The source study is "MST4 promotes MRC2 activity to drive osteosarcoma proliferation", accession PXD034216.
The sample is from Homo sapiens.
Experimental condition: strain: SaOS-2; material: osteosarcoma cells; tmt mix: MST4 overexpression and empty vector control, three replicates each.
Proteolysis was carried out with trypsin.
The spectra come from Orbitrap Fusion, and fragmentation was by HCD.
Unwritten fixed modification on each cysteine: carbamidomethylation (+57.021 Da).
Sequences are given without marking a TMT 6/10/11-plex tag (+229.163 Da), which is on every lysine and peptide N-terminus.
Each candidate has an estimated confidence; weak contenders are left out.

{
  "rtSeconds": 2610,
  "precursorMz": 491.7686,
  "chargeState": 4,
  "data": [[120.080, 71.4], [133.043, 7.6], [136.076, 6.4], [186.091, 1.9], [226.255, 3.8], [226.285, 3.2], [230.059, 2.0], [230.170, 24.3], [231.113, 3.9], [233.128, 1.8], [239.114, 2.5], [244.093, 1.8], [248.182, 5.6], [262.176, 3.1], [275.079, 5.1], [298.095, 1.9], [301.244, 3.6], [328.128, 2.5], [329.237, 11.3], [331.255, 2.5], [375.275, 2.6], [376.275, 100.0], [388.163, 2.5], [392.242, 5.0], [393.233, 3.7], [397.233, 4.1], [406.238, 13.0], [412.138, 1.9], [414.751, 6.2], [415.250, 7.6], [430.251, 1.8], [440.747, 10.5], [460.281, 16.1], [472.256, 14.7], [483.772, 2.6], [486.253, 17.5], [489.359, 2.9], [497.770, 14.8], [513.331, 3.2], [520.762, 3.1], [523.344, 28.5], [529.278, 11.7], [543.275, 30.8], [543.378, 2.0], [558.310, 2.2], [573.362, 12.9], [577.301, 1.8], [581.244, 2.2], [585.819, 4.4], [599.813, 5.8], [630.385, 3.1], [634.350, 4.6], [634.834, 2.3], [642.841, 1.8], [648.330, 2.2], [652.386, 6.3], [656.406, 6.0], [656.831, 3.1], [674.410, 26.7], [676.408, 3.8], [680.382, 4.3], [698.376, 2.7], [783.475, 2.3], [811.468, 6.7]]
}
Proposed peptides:
* VMITHCNLNEFK (confident)
Formula: C81[13C]8H144N20[15N]2O23S2 | Error: +1.4 ppm | Species: Homo sapiens | Observed mass: 1963.045 Da
Interpreted peaks: 376.275 -> y1 +K | 523.344 -> y2 +F | 262.176 -> y2^2 | 652.386 -> y3 +E | 577.301 -> y7^2 | 329.237 -> b1 +V | 460.281 -> b2 +M | 573.362 -> b3 +I | 674.410 -> b4 +T | 811.468 -> b5 +H | 406.238 -> b5^2 | 486.253 -> b6^2 +C | 543.275 -> b7^2 +N | 599.813 -> b8^2 +L | 397.233 -> b5-H2O^2 | 648.330 -> b9-NH3^2 | 301.244 -> a1 | 783.475 -> a5 | 239.114 -> internal-TH | 244.093 -> internal-NE | 275.079 -> internal-CN | 298.095 -> internal-HC | 388.163 -> internal-CNL | 412.138 -> internal-HCN | 120.080 -> immonium F | 133.043 -> immonium C(cam) | 230.170 -> cleaved tag